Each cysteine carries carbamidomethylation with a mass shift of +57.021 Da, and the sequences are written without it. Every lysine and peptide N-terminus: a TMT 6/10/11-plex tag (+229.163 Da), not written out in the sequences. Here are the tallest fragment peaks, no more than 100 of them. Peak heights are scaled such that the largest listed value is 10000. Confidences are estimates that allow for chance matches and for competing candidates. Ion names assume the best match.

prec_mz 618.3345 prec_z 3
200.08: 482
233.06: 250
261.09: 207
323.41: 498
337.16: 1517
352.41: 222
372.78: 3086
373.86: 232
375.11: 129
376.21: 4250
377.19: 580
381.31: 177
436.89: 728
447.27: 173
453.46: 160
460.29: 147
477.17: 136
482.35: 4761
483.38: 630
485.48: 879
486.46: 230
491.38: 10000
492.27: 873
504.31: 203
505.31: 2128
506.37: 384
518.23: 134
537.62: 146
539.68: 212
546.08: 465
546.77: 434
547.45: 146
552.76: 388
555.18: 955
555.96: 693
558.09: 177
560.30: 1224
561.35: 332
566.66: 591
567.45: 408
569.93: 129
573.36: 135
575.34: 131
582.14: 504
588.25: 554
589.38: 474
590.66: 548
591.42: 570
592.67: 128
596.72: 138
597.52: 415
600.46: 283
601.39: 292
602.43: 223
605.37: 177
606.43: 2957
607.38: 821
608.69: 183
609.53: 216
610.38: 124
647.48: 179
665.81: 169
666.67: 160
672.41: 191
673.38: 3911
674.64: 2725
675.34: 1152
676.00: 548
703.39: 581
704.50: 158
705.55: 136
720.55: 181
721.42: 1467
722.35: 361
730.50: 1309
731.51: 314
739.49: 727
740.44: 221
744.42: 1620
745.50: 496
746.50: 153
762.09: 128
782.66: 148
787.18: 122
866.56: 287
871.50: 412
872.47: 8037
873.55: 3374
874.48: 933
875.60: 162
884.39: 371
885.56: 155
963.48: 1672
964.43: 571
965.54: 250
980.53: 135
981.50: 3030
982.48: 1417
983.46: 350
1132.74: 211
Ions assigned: {"376.21": "y1", "505.31": "y2", "606.43": "y3", "721.42": "y4", "884.39": "y5", "981.50": "y6", "491.38": "y6^2", "555.18": "y7^2", "560.30": "b3", "673.38": "b4", "337.16": "b4^2", "744.42": "b5", "372.78": "b5^2", "872.47": "b6", "436.89": "b6^2", "485.48": "b7^2", "1132.74": "b8", "674.64": "b10^2", "739.49": "b11^2", "703.39": "y4-H2O", "963.48": "y6-H2O", "482.35": "y6-H2O^2", "730.50": "b11-H2O^2", "377.19": "y1+i", "506.37": "y2+i", "561.35": "b3+i", "607.38": "y3+i", "704.50": "y4-H2O+i", "722.35": "y4+i", "745.50": "b5+i", "873.55": "b6+i", "885.56": "y5+i", "982.48": "y6+i"}
Assignment: GCLIAQPYDTEK
Chance of being right: 0.99
Modified residues: only the fixed ones; Error: +0.6 ppm; Cleavages seen: 9 of 11; Precursor neutral mass: 1851.982 Da

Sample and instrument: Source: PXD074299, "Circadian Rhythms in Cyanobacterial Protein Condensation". The biological material was derived from Synechococcus elongatus PCC 7942 = FACHB-805. Sample details: strain: PCC 7942; time: dawn; extract: insoluble pellet fraction. Protein cleavage by trypsin. Fragmentation was carried out by CID, with Orbitrap Fusion Lumos as the instrument. Fragments were measured at unit resolution, so match them within 0.5 m/z.